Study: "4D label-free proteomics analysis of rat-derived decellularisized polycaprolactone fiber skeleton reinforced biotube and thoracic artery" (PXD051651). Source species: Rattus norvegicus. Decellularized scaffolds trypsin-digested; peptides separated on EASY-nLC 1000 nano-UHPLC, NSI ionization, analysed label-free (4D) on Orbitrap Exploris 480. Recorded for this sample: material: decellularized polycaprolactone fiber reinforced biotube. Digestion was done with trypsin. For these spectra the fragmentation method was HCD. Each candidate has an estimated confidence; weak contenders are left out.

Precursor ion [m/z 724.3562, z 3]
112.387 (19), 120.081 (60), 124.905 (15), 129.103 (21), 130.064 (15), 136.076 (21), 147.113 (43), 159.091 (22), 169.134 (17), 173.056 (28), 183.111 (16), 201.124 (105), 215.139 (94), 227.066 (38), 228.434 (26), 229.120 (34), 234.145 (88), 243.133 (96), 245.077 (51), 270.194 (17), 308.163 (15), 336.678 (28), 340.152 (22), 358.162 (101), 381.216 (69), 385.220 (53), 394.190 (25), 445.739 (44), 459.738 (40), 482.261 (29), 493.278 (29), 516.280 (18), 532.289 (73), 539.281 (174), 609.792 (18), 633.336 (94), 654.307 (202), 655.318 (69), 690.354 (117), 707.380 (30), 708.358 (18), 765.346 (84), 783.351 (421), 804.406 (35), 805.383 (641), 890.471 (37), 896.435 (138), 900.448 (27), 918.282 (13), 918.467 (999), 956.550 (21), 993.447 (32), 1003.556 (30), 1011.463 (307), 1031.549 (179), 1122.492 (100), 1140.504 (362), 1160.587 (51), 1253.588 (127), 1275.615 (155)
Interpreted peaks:
ion	m/z
b8	918.47
b7	805.38
y7	783.35
y10	1140.50
y9	1011.46
y6	654.31
b9	1031.55
y5	539.28
b11	1275.62
y8	896.44
y11	1253.59
b6	690.35
internal LD-CO	201.12
internal IED	358.16
y10-H2O	1122.49
internal IE	243.13
b5	633.34
internal IE-CO	215.14
y2	234.15
y7-H2O	765.35
b4	532.29
y3	381.22
imm F	120.08
b3	385.22
internal ED	245.08
b10	1160.59
y1	147.11
b8 2+	459.74
internal ED-H2O	227.07
a8	890.47
internal LD	229.12
y9-H2O	993.45
a9	1003.56
y4	482.26
b6-H2O 2+	336.68
internal GN[Deamidated]	173.06
b7-H2O 2+	394.19
internal IED-H2O	340.15
y1-H2O	129.10
b9 2+	516.28
b2	270.19
b5-H2O 2+	308.16
Peptide candidates:
1) RLDFTGN[Deamidated]LIEDIEDGTFSK: firm
Modified residues: deamidation on N7
Theoretical neutral mass: 2170.0430 Da
Share of listed intensity explained: 92%
Protein match: Mimecan (Ogn, A0ABK0M5J2)
Location: 253-271
Taxon: Rattus norvegicus
Order not fixed by the main ion series: R1-L2